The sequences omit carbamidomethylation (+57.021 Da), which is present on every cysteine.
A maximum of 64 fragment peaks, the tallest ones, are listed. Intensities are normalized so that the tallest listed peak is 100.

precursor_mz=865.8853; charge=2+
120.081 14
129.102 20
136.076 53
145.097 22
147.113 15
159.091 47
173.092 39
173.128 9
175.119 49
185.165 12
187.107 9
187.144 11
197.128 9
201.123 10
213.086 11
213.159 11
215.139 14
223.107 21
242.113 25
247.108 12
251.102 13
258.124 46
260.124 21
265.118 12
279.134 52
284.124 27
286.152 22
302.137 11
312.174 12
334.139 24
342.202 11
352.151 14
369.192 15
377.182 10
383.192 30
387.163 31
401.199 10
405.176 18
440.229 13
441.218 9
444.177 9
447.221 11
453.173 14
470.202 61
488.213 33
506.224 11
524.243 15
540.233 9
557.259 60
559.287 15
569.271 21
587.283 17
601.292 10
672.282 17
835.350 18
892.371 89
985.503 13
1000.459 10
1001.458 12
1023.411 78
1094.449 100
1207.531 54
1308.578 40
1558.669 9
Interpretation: TASYTLAMGYDNMHR
Assignment confidence: 99%
Share of listed intensity explained: 55%; Cleavages seen: 12 of 14; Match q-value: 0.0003; Stretches of unproven order: T1-A2, N12-M13
Labelled peaks: 136.076 (Imm-Y), 145.097 (a2), 173.092 (b2), 175.119 (y1), 187.144 (internal TL-CO), 197.128 (internal TL-H2O), 215.139 (internal TL), 223.107 (internal SY-CO), 242.113 (b3-H2O), 247.108 (internal YT-H2O), 251.102 (internal SY), 260.124 (b3), 265.118 (internal YT), 312.174 (y2), 334.139 (internal SYT-H2O), 352.151 (internal SYT), 405.176 (b4-H2O), 506.224 (b5-H2O), 540.233 (y4-NH3), 557.259 (y4), 672.282 (y5), 835.350 (y6), 892.371 (y7), 1023.411 (y8), 1094.449 (y9), 1207.531 (y10), 1308.578 (y11), 1558.669 (y13)

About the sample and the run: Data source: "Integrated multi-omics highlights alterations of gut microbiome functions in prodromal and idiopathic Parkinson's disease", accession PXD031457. Sample conditions: organism: human gut metagenome; material: feces. Digested with trypsin. These spectra were measured on Q Exactive HF.